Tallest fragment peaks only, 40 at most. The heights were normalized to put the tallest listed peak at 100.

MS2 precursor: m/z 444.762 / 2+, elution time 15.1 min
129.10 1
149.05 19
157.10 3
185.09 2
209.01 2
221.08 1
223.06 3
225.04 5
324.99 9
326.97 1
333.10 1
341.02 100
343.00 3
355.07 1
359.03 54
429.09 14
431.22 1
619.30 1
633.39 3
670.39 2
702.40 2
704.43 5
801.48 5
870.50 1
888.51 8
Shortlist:
1. SPASSKAKL (0.90)
Formula: C38H69N11O13
Bond coverage: 3 of 8
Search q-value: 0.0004
Protein: 1-phosphatidylinositol 4,5-bisphosphate phosphodiesterase epsilon-1 (PLCE1, Q9P212)
Organism: Homo sapiens
Residues whose order the peaks leave open: S4-L9
Ion assignments:
129.10 1 none
149.05 19 none
157.10 3 a2
185.09 2 b2
209.01 2 none
221.08 1 none
223.06 3 none
225.04 5 none
324.99 9 none
326.97 1 none
333.10 1 none
341.02 100 none
343.00 3 none
355.07 1 none
359.03 54 none
429.09 14 none
431.22 1 none
619.30 1 none
633.39 3 y6
670.39 2 none
702.40 2 none
704.43 5 y7
801.48 5 y8
870.50 1 none
888.51 8 p

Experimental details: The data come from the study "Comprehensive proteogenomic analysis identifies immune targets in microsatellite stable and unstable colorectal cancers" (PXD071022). Species of origin: Homo sapiens. Recorded for this sample: material: primary tumor tissue (colon); clinical group: colorectal adenocarcinoma; extract: HLA class I peptides (W6/32 immunoprecipitation). The spectra come from peptides that were not subjected to protease digestion. For these measurements the instrument was Orbitrap Ascend.